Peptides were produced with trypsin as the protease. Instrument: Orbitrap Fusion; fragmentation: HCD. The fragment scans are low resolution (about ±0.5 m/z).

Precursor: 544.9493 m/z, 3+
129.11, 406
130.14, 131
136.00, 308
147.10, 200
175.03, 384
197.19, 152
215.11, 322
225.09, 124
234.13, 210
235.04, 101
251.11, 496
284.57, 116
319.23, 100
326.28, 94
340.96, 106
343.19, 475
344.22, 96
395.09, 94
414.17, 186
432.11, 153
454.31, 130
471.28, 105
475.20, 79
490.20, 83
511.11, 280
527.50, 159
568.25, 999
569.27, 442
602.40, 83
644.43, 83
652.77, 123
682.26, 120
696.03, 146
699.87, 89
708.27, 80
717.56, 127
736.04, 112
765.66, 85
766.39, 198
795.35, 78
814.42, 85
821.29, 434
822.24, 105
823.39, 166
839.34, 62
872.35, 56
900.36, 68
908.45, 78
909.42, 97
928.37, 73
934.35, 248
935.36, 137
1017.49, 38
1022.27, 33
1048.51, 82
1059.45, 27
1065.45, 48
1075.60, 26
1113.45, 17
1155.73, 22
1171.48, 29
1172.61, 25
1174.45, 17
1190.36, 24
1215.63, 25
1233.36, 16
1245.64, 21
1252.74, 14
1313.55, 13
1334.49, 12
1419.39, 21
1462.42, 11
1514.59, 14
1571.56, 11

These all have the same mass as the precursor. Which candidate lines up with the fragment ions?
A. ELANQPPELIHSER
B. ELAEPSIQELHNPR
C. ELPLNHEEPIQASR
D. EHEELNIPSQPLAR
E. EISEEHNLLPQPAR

(E)

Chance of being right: 0.99
Assignments:
  175.03 y1
  215.11 a2
  225.09 b2-H2O
  284.57 y5++
  326.28 y3-NH3
  343.19 y3
  471.28 y4
  568.25 y5
  569.27 y5 isotope
  652.77 y11++
  696.03 y12++
  821.29 b7-H2O
  822.24 b7-H2O isotope
  839.34 b7
  908.45 y8
  934.35 b8-H2O
  935.36 b8-H2O isotope
  1065.45 b9
  1174.45 y10